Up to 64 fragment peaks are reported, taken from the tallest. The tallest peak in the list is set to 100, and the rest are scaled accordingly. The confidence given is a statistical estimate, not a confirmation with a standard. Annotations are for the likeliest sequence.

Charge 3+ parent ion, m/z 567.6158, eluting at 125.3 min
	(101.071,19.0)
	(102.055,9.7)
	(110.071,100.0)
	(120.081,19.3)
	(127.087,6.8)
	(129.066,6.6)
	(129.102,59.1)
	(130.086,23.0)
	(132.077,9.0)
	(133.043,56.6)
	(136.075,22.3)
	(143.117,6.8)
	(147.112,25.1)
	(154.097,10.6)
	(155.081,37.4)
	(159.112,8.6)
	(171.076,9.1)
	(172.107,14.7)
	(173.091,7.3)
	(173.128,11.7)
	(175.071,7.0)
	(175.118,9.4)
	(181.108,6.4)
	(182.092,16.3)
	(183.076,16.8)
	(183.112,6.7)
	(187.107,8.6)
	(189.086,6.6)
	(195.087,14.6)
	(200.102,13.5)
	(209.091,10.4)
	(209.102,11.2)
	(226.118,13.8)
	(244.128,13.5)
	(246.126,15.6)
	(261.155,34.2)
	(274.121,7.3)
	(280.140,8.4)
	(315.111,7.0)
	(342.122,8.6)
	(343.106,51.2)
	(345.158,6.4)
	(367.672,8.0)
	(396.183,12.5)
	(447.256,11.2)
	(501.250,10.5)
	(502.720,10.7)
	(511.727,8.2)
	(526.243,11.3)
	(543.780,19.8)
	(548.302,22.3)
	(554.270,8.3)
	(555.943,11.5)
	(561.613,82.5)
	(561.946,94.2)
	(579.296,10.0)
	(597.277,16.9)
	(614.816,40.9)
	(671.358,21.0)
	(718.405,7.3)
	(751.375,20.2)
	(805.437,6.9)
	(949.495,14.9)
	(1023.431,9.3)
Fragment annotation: imm. H = 110.071; precursor-NH3+++ = 561.946; precursor-H2O+++ = 561.613; y1-H2O = 129.102; imm. C(cam) = 133.043; b3-NH3 = 343.106; y13++ = 614.816; y2 = 261.155; y1 = 147.112; y1-NH3 = 130.086; y5 = 548.302; y14++ = 671.358; y15++ = 751.375; y11++ = 543.780; a1 = 101.071; b6-H2O = 597.277; b2-NH3 = 183.076; b2-H2O = 182.092; internal-C[Carbamidomethyl]I-CO = 246.126; y10 = 949.495; a2 = 172.107; internal-HG = 195.087; b2 = 200.102; y2-NH3 = 244.128; b8-H2O++ = 396.183; b5-H2O = 526.243; internal-AH = 209.102; y4 = 447.256; y15+++ = 501.250; y12++ = 579.296; b11-NH3 = 1023.431; internal-TS-H2O = 171.076; b3-H2O = 342.122; internal-SV-CO = 159.112; internal-SV = 187.107; internal-AAH = 280.140; b11-H2O++ = 511.727; b7-H2O++ = 367.672; y7 = 718.405; internal-C[Carbamidomethyl]I = 274.121; internal-SS = 175.071; y8 = 805.437; internal-TS = 189.086; internal-AH-CO = 181.108; internal-AC[Carbamidomethyl]I = 345.158
Match: QAC[Carbamidomethyl]IAAHGSSGITSVNK 99%
Modified residues: carbamidomethylation on C3 | Calculated monoisotopic mass: 1699.8312 Da | Precursor mass error: -3.3 ppm | Backbone bonds with an ion: 12 of 16 | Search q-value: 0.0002 | Protein match: Sigma non-opioid intracellular receptor 1 (Bm6239, A0A0I9R306) | Position in protein: 72-88 | Organism: Brugia malayi

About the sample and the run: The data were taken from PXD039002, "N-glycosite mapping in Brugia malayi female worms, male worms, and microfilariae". This one is from Brugia malayi. Experimental condition: material: whole worms; time: adult male; treatment: PNGase F deglycosylation in 18O water; extract: total tryptic peptides (no enrichment). Proteins were digested with trypsin. Tandem mass spectra were obtained on Q Exactive.